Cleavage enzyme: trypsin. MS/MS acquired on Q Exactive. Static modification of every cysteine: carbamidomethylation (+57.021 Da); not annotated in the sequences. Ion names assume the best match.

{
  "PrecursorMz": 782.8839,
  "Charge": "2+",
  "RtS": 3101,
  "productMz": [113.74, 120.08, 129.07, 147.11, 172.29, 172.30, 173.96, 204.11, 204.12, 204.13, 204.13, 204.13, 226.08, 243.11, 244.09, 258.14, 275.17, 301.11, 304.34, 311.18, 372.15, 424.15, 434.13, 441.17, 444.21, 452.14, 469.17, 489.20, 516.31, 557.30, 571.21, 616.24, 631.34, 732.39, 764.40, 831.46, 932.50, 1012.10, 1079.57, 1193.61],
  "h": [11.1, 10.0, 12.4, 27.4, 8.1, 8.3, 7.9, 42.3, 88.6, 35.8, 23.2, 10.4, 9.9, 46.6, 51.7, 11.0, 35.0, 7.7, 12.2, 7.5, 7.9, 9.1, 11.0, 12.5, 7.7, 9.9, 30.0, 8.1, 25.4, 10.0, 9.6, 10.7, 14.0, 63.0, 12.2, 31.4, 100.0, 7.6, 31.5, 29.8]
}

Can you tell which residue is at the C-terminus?
Lysine (K).

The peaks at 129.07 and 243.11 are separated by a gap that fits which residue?
Observed 114.04, residue mass 114.04, matched to asparagine (N).

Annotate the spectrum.
y1 (147.11); y2 (275.17); y4 (516.31); y5 (631.34); y6 (732.39); y7 (831.46); y8 (932.50); y9 (1079.57); y10 (1193.61); b2 (129.07); b3 (243.11); b4 (372.15); y2-NH3 (258.14); b3-NH3 (226.08); b5-NH3 (469.17); b6-NH3 (616.24); int. NE (244.09); int. GNE (301.11); int. VTDQ (444.21); immonium F (120.08)

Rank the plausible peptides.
{"AGNENFTVTDQIQK": "high"}

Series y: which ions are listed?
y1, y2, y4, y5, y6, y7, y8, y9 and y10.

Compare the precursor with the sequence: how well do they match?
theoretical_mz=782.8837; error=+0.2 ppm.

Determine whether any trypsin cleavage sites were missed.
Missed cleavages: none.

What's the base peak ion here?
m/z 932.50 is assigned as y8, that is, the last 8 residues (TVTDQIQK), charge 1+.